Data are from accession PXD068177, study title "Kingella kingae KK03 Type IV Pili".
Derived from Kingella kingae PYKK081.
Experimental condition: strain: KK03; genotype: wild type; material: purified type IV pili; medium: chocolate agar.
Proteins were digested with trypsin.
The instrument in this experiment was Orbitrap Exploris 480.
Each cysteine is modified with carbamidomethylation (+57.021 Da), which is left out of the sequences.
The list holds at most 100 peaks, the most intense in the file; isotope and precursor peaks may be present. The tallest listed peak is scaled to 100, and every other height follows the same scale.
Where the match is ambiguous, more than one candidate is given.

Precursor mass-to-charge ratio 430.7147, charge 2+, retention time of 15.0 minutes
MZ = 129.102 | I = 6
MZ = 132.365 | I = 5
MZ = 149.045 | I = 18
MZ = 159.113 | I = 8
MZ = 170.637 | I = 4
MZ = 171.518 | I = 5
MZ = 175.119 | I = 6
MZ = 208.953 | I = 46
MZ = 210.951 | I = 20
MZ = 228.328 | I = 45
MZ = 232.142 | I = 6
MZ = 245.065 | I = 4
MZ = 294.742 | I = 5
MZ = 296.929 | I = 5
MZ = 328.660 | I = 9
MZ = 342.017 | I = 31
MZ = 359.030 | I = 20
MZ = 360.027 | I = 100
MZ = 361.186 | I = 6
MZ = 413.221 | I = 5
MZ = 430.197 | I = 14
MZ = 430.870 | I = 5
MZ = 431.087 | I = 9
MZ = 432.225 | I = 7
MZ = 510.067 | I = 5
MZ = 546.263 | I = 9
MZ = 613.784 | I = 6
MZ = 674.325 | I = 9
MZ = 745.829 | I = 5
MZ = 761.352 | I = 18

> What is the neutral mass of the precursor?
Multiplying (m/z − 1.00728) by 2 gives a neutral mass of 859.415 Da.

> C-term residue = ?
Arginine, written R.

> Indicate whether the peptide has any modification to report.
Modifications to report: none.

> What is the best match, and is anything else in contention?
VSQNAEGR
Assignment confidence: high
Other candidates: n/a

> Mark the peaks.
159.113,a2+
175.119,y1+
232.142,y2+
328.660,y6-H2O++
361.186,y3+
546.263,y5+
674.325,y6+
761.352,y7+

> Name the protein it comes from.
PilC2 (pilC2, B6SE68), residues 1236 to 1243; it is shared, with other genes numbering 1.

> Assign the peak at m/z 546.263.
Identity of m/z 546.263: y5+ - the last 5 residues (NAEGR), charge 1+.

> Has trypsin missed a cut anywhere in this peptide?
No.

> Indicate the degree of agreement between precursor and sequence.
The error is +0.1 ppm relative to the theoretical m/z of 430.7147.